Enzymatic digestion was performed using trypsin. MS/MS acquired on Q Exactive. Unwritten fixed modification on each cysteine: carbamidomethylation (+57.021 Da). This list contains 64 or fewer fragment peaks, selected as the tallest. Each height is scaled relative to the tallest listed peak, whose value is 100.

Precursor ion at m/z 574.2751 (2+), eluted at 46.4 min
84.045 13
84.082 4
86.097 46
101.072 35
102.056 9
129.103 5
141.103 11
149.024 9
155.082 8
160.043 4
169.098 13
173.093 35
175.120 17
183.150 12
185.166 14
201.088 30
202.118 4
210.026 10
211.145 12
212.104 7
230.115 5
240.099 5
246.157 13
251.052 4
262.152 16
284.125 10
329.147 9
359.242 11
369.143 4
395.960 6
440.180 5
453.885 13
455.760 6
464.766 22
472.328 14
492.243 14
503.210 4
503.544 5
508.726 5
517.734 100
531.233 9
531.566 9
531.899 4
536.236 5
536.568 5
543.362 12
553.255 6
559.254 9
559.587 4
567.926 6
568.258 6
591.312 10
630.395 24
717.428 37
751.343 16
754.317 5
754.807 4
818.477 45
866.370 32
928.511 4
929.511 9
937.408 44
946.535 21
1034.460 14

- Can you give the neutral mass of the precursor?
  By the relation M = (m/z − 1.00728) × 2, M is 1146.536 Da.

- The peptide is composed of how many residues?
  Residue count: 10.

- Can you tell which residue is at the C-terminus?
  Arginine, i.e. R.

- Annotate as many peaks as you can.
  {"y1 +R": 175.120, "y2 +S": 262.152, "y4 +TE": 492.243, "y5 +V": 591.312, "y6 +C": 751.343, "y7 +D": 866.370, "y8 +A": 937.408, "y9 +P": 1034.460, "y9++": 517.734, "b2 +LP": 211.145, "y9-H2O++": 508.726, "a2": 183.150, "internal PAD": 284.125, "immonium E-H2O": 84.045, "immonium L/I": 86.097, "immonium E": 102.056}

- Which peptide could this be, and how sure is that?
  LPADCVTESR, firm, 99%
Further peaks fit a co-eluting peptide: AEQTSSALLAR [z=2] - b2 201.088, y2 246.157, b3 329.147, y3 359.242, y4 472.328, y5 543.362, y6 630.395, y7 717.428, y8 818.477, y9 946.535